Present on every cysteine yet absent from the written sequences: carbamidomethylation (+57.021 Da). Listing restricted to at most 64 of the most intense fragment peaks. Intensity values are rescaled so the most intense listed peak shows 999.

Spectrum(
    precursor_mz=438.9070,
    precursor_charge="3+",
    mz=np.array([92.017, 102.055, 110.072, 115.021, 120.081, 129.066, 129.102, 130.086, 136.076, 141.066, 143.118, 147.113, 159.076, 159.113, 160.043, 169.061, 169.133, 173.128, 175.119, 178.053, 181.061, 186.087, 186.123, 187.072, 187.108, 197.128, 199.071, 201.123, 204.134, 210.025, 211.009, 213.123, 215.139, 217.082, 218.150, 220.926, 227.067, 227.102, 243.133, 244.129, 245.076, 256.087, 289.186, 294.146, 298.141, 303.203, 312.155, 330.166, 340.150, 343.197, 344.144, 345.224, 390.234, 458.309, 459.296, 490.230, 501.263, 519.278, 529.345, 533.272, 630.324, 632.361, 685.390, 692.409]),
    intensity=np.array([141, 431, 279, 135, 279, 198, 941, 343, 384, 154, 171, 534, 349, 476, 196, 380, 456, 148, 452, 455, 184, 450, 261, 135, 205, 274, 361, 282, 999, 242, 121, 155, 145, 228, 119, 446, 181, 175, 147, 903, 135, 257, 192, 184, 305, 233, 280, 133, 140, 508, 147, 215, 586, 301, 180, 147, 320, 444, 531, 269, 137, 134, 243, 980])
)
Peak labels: Imm-E 102.06, Imm-F 120.08, y1-H2O 129.10, y1-NH3 130.09, y1 147.11, y2-NH3 201.12, y2 218.15, y3 289.19, y7 2+ 343.20, y5 459.30, b5 533.27, b6 630.32, y7 685.39
First choice: AKFDAPPEAVAAK
Certainty: very high, 99%
Runners-up: n/a
Molecular formula: C60H95N15O18
Calculated mass: 1313.6980 Da
Error: +0.9 ppm
Matched intensity: 22%
Taxon: Homo sapiens
Neutral mass: 1313.699 Da
Termini: one end was not made by the enzyme
Residues whose order the peaks leave open: A1-A5, P7-E8, A9-V10

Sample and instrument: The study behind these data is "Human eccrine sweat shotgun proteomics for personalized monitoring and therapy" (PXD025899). The sample under study is from Homo sapiens. Sample details: material: eccrine sweat; clinical group: healthy. Peptides were generated by digestion with trypsin. Data acquired on Q Exactive Plus. Charge deconvolution was applied to those fragments whose charge was readable.